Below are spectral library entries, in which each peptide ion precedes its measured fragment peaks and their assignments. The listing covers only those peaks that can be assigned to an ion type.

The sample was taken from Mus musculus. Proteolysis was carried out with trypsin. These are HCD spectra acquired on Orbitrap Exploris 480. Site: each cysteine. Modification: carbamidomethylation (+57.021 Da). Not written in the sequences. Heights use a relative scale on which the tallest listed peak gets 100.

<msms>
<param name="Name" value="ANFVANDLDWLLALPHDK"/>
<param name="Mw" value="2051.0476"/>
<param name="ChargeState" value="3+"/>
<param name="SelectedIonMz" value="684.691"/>
<mz>110.0711 120.0806 129.1022 130.0856 143.1177 147.1126 158.0922 159.0915 169.0607 171.1125 186.0871 201.1229 219.1486 229.1158 230.0767 235.1193 247.1458 262.1402 301.1129 333.1549 344.1444 350.1431 399.1980 415.2000 432.2215 478.2420 496.2507 609.3348 680.3729 793.4578 828.3931 906.5419 1207.6479 1208.6437</mz>
<abundance>11 65 13 10 15 14 7 34 22 8 80 11 15 6 8 17 7 8 25 30 7 10 19 9 6 11 100 20 31 36 6 18 11 12</abundance>
<label>"immonium H" "immonium F" "y_1-H2O+" "y_1-NH3+" "int(VA-CO)" "y_1+" "a_2+" "immonium W" "b_2-NH3+" "int(VA)" "b_2+" "int(DL-CO)" "int(FV-CO)" "int(DL)" "int(ND)" "int(PH)" "int(FV)" "y_2+" "int(AND)" "b_3+" "int(DLD)" "int(PHD)" "y_3+" "b_4-NH3+" "b_4+" "y_4-H2O+" "y_4+" "y_5+" "y_6+" "y_7+" "b_8-NH3+" "y_8+" "y_10+" "y_10+ 13C"</label>
</msms>
How sure: high